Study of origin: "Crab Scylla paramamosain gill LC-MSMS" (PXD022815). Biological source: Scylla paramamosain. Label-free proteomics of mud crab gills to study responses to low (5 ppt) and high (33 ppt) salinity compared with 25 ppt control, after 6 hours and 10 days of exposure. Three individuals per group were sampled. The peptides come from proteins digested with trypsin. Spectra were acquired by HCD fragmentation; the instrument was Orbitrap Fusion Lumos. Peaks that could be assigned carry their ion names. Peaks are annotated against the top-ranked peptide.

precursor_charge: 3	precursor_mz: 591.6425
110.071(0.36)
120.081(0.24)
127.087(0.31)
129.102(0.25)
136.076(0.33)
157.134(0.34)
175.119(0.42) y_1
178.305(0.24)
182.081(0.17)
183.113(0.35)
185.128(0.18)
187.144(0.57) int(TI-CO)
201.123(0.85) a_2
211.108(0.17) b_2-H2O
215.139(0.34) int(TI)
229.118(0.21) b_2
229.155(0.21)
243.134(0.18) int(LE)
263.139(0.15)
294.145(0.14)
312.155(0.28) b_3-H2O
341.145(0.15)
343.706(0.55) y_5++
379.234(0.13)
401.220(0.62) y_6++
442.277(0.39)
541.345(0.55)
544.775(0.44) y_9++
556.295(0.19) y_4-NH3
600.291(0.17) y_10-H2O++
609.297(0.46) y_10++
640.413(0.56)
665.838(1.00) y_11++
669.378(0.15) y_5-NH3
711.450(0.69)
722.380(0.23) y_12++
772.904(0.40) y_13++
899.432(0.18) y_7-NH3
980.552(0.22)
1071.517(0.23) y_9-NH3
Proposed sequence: EVTILETADDIQNRR
Match probability: 99%
Modified residues: none
Elemental formula: C73H125N23O28
Calculated mass: 1771.9064 Da
Precursor mass error: -0.4 ppm
Matched intensity: 56%
Protein match: Spectrin alpha chain (O3P69_001268, A0AAW0UPI8)
Location: 9-23
Measured neutral mass: 1771.906 Da
Residues the ladder does not order: E1-V2, T7-D9, I11-R14